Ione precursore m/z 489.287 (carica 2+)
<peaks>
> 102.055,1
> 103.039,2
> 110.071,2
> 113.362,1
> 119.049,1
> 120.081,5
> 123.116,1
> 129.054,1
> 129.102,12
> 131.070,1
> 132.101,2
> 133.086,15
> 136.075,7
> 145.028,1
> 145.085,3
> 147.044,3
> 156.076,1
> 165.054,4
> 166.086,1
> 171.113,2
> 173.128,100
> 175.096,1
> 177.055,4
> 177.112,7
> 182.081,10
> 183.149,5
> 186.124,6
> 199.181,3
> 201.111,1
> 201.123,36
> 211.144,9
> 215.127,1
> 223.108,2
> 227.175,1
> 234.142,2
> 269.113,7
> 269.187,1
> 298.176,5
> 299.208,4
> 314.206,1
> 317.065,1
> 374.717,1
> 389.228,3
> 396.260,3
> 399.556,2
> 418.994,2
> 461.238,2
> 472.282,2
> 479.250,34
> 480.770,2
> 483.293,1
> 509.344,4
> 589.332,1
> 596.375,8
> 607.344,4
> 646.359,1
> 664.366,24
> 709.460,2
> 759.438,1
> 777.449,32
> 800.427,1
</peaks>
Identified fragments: 173.128 a2 | 201.123 b2 | 479.250 y4 | 777.449 y7 | 664.366 y6 | 182.081 y1 | 211.144 PL internal | 596.375 b6 | 269.113 y2 | 136.075 immonium Y | 186.124 GK internal | 298.176 PLS internal | 183.149 PL-CO internal | 299.208 LGK internal | 607.344 y5 | 396.260 LGKP internal | 389.228 y7^2 | 199.181 LL-CO internal | 461.238 y4-H2O | 171.113 LG internal | 480.770 prec-NH3^2 | 709.460 b7 | 759.438 y7-H2O | 589.332 y5-H2O | 314.206 b3 | 227.175 LL internal | 646.359 y6-H2O
Best match: SLLGKPLSY
Chance of being right: 0.99
Modified residues: none
Calculated mass: 976.5593 Da
Explained intensity: 77%
From protein: Potassium voltage-gated channel subfamily KQT member 5 (KCNQ5, Q9NR82)
Location: 88-96
Protein's organism: Homo sapiens

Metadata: The material is from Homo sapiens. Sample details: strain: LP-1; material: cell line MHC class I immunopeptides; extract: 35% acetonitrile C18 elution. Take into account that no protease digestion was applied to these peptides. Data were collected with HCD fragmentation on Q Exactive.